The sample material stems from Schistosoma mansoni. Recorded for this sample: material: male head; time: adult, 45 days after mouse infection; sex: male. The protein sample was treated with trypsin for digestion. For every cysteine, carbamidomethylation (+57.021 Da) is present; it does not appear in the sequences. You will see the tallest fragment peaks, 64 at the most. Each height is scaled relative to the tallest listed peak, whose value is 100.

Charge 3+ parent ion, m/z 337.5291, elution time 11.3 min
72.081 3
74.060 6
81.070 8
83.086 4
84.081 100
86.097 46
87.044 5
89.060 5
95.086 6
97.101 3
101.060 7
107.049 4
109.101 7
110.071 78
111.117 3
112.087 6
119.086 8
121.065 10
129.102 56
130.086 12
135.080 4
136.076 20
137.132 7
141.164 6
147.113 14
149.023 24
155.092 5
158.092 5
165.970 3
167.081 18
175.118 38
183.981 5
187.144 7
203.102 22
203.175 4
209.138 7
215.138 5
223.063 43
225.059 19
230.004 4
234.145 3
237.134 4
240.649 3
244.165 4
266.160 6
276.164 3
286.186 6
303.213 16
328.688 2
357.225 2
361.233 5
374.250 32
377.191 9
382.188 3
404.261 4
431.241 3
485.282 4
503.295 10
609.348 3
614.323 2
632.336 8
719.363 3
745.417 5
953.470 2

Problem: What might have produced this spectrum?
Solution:
* HKLEEAKR (98%)

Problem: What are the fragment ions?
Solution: 175.118 y1+ +R | 303.213 y2+ +K | 374.250 y3+ +A | 503.295 y4+ +E | 632.336 y5+ +E | 745.417 y6+ +L | 266.160 b2+ +HK | 158.092 y1-NH3+ | 286.186 y2-NH3+ | 357.225 y3-NH3+ | 485.282 y4-H2O+ | 614.323 y5-H2O+ | 361.233 b3-H2O+ | 84.081 imm. K-NH3 | 86.097 imm. L/I | 110.071 imm. H | 112.087 imm. R-NH3

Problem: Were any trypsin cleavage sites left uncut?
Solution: The sequence shows 2: after K2 and K7.

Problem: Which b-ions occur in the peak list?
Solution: b2.

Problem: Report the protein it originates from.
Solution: Spectrin alpha chain (A0A5K4F8H0), residues 40 to 47.

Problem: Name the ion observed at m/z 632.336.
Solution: m/z 632.336: y5+, the last 5 residues (EEAKR), charge 1+.